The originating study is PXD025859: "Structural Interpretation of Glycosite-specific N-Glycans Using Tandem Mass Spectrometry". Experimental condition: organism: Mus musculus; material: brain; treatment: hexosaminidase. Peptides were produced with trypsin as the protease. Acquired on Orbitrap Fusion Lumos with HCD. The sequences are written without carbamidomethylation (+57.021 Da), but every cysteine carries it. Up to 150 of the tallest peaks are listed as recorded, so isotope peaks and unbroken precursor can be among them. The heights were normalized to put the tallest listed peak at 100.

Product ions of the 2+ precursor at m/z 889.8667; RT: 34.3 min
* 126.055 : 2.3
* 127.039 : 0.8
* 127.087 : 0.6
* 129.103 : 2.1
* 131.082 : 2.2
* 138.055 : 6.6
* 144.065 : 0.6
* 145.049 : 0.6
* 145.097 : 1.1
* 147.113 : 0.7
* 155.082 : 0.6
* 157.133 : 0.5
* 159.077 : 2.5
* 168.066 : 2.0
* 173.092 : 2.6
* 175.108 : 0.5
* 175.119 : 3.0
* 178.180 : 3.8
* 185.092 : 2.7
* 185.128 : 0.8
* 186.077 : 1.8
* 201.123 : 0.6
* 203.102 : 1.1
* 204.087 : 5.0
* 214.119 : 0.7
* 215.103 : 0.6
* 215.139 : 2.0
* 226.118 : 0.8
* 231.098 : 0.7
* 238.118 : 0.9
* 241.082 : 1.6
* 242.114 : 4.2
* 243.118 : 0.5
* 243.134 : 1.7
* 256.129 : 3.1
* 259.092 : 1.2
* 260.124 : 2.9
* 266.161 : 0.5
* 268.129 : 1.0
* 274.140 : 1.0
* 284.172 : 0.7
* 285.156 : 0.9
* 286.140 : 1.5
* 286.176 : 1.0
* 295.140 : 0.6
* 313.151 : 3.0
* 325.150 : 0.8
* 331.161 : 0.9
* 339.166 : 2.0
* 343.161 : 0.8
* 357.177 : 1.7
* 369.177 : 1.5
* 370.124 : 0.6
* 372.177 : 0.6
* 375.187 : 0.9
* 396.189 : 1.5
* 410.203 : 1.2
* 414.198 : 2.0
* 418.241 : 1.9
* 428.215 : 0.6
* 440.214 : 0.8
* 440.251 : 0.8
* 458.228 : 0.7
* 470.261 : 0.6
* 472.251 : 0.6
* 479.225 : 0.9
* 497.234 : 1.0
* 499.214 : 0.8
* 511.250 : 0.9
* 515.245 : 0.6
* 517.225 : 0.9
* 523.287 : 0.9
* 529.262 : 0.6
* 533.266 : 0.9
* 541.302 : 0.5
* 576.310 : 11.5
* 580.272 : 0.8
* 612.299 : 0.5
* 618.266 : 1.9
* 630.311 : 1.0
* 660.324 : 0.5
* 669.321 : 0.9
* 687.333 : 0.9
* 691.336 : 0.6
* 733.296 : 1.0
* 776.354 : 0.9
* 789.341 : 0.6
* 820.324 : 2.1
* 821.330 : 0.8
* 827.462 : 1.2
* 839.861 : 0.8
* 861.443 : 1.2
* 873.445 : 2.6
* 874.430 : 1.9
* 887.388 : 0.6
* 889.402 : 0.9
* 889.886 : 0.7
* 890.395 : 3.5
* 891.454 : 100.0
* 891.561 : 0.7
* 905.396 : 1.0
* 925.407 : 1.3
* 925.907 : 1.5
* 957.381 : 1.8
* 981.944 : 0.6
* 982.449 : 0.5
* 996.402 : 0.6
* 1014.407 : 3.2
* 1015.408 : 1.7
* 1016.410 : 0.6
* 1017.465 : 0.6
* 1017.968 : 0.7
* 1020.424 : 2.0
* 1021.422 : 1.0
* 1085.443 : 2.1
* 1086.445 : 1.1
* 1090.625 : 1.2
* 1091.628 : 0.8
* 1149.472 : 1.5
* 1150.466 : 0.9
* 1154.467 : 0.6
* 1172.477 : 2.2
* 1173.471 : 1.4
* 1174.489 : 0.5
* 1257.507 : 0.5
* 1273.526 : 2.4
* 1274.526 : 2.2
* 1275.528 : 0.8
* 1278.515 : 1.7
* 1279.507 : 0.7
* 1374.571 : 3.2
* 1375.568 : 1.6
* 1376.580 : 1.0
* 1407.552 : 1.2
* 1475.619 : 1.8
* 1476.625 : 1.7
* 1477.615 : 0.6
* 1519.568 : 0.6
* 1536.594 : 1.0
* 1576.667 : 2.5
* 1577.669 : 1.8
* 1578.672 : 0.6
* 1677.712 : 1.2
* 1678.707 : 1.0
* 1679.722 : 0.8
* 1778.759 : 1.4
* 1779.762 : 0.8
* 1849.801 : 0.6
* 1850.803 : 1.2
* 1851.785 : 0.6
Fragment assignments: 175.119 [y1], 215.139 [a2], 243.134 [b2], 372.177 [b3], 418.241 [y4], 533.266 [y5], 776.354 [y7], 887.388 [y8-H2O], 905.396 [y8], 1020.424 [y9], 1021.422 [y9 13C], 1149.472 [y10], 1150.466 [y10 13C], 1278.515 [y11], 1279.507 [y11 13C], 1407.552 [y12], 1519.568 [y13-NH3], 1536.594 [y13]
Putative IDs:
#1 IEEEEEDENEDSGVR: 90%
Molecular formula: C69H107N19O36 | Theoretical neutral mass: 1777.7126 Da | Mass error: +3.5 ppm | Explained intensity: 8% | Measured neutral mass: 1777.719 Da | Order not fixed by the main ion series: I1-E2, N9-E10, S12-V14
Further peaks fit a co-eluting peptide: SATATTTAIATTTTTTSAGHSDCSSHK, 3+, precursor 889.75. Ions: 147.113 [y1], 159.077 [b2], 260.124 [b3], 284.172 [y2], 331.161 [b4], 618.266 [y5], 733.296 [y6], 820.324 [y7], 957.381 [y8], 1014.407 [y9], 1085.443 [y10], 1172.477 [y11], 1273.526 [y12], 1374.571 [y13], 1475.619 [y14], 1576.667 [y15], 1677.712 [y16], 1778.759 [y17], 1849.801 [y18]